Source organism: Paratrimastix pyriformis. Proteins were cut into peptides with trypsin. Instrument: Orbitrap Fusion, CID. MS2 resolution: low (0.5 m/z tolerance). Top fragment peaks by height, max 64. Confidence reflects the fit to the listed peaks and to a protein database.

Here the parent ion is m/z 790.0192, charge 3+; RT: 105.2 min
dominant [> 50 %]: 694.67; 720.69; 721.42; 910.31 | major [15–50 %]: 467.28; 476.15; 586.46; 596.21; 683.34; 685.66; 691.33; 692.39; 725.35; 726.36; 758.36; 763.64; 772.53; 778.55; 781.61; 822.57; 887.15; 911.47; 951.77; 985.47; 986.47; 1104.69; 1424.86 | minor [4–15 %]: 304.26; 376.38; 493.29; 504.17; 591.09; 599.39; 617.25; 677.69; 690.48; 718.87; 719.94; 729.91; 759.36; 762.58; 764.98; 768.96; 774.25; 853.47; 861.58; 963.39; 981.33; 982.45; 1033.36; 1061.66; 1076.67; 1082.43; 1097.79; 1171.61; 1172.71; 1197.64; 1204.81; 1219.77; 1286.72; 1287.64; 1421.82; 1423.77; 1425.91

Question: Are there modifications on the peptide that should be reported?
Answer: Yes, the peptide bears a TMT 6/10/11-plex tag on the N-terminus and oxidation on M2.

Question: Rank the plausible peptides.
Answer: [TMT6plex]-SM[Oxidation]NIMYWDTAGQEEYER, 95%

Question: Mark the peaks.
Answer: y_2 (304.26), y_3 (467.28), b_7++ (586.46), y_4 (596.21), y_10++ (599.39), y_11-H2O++ (683.34), b_9-H2O++ (685.66), b_4 (691.33), b_9++ (694.67), b_10-H2O++ (720.69), y_5 (725.35), b_10++ (729.91), b_11++ (758.36), y_12-H2O++ (764.98), y_12++ (774.25), b_12++ (822.57), y_6 (853.47), b_13++ (887.15), y_7 (910.31), y_7 isotope (911.47), y_8-H2O (963.39), y_8 (981.33), b_6 (985.47), b_6 isotope (986.47), y_9 (1082.43), b_16++ (1097.79), b_7 (1171.61), y_10 (1197.64), b_8 (1286.72), b_8 isotope (1287.64)

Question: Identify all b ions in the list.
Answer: b4, b6, b7, b8, b9, b10, b11, b12, b13 and b16.